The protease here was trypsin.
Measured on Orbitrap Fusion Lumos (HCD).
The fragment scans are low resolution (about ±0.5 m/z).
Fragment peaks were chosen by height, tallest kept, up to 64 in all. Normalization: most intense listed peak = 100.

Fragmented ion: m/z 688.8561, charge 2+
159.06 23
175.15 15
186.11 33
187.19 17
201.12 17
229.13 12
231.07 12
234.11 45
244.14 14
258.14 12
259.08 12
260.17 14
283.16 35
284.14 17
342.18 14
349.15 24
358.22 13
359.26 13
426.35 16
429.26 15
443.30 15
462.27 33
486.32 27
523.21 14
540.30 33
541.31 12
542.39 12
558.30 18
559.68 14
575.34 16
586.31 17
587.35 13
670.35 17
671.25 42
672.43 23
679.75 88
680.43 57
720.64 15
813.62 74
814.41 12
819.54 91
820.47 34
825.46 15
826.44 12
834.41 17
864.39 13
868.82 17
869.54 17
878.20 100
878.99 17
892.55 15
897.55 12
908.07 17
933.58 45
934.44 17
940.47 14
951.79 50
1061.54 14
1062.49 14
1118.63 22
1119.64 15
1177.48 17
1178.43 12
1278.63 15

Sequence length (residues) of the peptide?
It has 12 residues.

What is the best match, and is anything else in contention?
- EEGKNPFILDSK (prob. 99%)

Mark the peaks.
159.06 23 unassigned
175.15 15 unassigned
186.11 33 unassigned
187.19 17 unassigned
201.12 17 unassigned
229.13 12 unassigned
231.07 12 a2
234.11 45 y2
244.14 14 unassigned
258.14 12 unassigned
259.08 12 b2
260.17 14 unassigned
283.16 35 unassigned
284.14 17 unassigned
342.18 14 unassigned
349.15 24 y3
358.22 13 unassigned
359.26 13 unassigned
426.35 16 unassigned
429.26 15 unassigned
443.30 15 unassigned
462.27 33 y4
486.32 27 unassigned
523.21 14 unassigned
540.30 33 b5-H2O
541.31 12 unassigned
542.39 12 unassigned
558.30 18 b5
559.68 14 unassigned
575.34 16 y5
586.31 17 unassigned
587.35 13 unassigned
670.35 17 unassigned
671.25 42 unassigned
672.43 23 unassigned
679.75 88 parent-H2O(2+)
680.43 57 unassigned
720.64 15 unassigned
813.62 74 unassigned
814.41 12 unassigned
819.54 91 y7
820.47 34 y7 isotope
825.46 15 unassigned
826.44 12 unassigned
834.41 17 unassigned
864.39 13 unassigned
868.82 17 unassigned
869.54 17 unassigned
878.20 100 unassigned
878.99 17 unassigned
892.55 15 unassigned
897.55 12 b8-H2O
908.07 17 unassigned
933.58 45 y8
934.44 17 y8 isotope
940.47 14 unassigned
951.79 50 unassigned
1061.54 14 y9
1062.49 14 unassigned
1118.63 22 y10
1119.64 15 y10 isotope
1177.48 17 unassigned
1178.43 12 unassigned
1278.63 15 unassigned

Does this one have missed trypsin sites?
Yes, 1; the enzyme did not cut after K4.

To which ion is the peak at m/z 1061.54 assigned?
What appears at m/z 1061.54 is y9, namely the last 9 residues (KNPFILDSK), charge 1+.

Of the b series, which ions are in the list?
b2 and b5.

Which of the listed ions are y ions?
y2, y3, y4, y5, y7, y8, y9 and y10.